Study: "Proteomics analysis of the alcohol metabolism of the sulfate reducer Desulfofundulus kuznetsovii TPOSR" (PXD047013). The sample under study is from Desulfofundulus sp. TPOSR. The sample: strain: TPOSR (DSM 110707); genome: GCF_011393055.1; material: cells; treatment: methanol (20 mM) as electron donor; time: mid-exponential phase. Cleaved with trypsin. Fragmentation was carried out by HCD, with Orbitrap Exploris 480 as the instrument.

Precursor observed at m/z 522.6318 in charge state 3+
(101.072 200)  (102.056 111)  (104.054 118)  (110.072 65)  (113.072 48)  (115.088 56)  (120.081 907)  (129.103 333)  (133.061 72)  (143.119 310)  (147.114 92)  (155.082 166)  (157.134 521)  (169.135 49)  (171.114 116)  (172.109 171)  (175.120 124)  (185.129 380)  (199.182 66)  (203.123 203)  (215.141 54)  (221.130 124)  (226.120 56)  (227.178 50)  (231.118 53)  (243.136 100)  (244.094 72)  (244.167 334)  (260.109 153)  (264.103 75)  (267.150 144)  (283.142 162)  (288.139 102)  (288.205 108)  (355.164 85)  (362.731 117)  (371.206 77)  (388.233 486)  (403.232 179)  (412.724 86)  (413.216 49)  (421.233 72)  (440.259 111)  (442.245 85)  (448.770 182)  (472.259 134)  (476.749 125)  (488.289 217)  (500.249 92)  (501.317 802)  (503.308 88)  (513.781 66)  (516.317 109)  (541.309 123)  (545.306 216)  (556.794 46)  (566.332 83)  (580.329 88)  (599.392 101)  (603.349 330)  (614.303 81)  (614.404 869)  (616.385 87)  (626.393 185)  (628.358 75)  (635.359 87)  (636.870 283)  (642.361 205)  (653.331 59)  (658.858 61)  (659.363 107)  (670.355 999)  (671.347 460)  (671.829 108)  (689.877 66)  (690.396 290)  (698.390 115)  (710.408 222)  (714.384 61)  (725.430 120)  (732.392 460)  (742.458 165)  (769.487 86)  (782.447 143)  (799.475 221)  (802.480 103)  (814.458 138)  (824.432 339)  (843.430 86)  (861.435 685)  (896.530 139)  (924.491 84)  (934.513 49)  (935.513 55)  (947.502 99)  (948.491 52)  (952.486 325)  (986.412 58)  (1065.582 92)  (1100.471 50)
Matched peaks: 101.072 = imm Q, 102.056 = imm E, 143.119 = a2, 171.114 = b2, 175.120 = y1, 283.142 = PGQ internal, 371.206 = y3-NH3, 388.233 = y3, 412.724 = b8²⁺, 440.259 = y8-NH3²⁺, 442.245 = b4, 448.770 = y8²⁺, 476.749 = b9²⁺, 500.249 = DRVE internal, 501.317 = y4, 541.309 = b5, 614.404 = y5, 642.361 = a6, 653.331 = b6-NH3, 670.355 = b6, 689.877 = y12-NH3²⁺, 698.390 = y12²⁺, 725.430 = y6-NH3, 742.458 = y6, 782.447 = y7-NH3, 799.475 = y7, 824.432 = b8, 896.530 = y8, 924.491 = a9, 952.486 = b9, 1065.582 = b10
Top hit: GLDRVEPGQLINVR [99%]
PTMs: none | Calculated mass: 1564.8685 Da | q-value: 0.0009 | Protein match: 3-isopropylmalate dehydratase large subunit (leuC, A0A1M6E590) | Position in protein: 15-28 | Neutral mass: 1564.874 Da